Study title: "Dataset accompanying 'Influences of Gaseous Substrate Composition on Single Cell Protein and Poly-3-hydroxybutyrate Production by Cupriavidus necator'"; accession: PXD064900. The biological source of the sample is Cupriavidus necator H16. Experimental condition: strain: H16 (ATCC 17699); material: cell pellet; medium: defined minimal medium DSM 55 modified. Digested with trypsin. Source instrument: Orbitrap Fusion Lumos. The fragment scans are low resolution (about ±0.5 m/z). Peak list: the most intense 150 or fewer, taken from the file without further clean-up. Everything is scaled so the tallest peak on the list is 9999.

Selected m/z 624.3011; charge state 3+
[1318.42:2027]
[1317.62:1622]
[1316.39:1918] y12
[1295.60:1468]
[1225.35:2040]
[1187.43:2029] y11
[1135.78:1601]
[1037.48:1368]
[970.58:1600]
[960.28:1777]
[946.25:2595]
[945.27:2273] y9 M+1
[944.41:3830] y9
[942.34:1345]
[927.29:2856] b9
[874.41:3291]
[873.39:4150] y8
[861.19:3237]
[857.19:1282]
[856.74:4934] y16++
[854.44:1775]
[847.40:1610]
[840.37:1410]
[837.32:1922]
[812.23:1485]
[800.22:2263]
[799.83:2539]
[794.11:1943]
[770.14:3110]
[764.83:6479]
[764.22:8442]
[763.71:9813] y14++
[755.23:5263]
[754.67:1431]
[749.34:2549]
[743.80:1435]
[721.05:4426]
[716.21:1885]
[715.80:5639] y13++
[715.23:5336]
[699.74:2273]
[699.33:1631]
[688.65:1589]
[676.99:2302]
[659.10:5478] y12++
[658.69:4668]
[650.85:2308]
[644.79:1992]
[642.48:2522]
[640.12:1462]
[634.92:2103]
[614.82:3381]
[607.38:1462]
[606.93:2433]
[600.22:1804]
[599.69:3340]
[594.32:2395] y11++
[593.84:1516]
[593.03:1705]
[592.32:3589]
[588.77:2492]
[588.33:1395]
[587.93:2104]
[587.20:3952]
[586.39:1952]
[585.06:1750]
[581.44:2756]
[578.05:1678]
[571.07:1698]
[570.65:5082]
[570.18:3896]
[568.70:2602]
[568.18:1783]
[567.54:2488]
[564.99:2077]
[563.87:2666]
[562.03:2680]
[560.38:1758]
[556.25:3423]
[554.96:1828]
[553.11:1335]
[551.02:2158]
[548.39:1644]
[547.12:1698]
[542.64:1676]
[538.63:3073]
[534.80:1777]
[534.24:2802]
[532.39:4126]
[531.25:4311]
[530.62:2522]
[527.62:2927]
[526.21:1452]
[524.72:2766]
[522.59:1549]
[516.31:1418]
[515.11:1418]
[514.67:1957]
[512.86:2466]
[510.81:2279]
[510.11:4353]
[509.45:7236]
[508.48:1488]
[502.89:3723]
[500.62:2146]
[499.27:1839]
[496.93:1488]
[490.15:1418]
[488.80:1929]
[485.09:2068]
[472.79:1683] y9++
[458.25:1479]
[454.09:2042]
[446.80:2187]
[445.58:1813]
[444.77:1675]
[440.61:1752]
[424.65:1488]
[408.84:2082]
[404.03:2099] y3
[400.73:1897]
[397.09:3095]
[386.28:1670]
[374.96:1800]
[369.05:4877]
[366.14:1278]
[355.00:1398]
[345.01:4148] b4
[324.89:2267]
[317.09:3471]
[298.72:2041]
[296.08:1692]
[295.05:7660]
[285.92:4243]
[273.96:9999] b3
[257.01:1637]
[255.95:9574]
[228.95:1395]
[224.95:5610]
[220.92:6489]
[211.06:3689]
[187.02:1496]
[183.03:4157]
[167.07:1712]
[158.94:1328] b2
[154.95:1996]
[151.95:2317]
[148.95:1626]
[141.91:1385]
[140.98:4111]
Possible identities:
1. GTDAPIENEAGNGLKNDR [high]
Molecular formula: C75H123N25O31
Calculated mass: 1869.8817 Da
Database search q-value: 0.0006
Protein match: Peptidyl-prolyl cis-trans isomerase (ppiB, Q0KCB2)
Residues: 65-82
Taxon: Cupriavidus necator